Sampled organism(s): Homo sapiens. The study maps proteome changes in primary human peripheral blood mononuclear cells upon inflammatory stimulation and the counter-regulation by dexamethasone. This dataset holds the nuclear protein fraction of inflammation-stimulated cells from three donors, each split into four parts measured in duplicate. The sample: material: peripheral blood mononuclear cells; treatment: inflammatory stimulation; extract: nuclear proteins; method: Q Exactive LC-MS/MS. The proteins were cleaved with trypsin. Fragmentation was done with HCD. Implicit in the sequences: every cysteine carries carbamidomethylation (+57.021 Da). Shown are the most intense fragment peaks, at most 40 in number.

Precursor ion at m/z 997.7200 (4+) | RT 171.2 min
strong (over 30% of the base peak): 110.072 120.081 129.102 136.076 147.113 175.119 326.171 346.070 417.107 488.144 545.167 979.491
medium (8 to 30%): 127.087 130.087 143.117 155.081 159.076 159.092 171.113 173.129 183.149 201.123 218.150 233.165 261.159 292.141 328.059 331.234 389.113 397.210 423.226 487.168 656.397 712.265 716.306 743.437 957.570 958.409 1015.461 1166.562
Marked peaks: 147.113 y1, 218.150 y2, 331.234 y3, 656.397 y6, 743.437 y7, 957.570 y9, 716.306 b20 3+, 129.102 y1-H2O, 130.087 y1-NH3, 201.123 y2-NH3, 326.171 int. PLD, 397.210 int. LEGP, 423.226 int. PPLD, 110.072 Imm-H, 136.076 Imm-Y
Best candidate: [Acetyl]-CSDAAGYPHATHDLEGPPLDAYSIQGQHTISPLDLAK
Confidence: 60%
Lower-ranked matches: n/a
Neutral mass: 3986.851 Da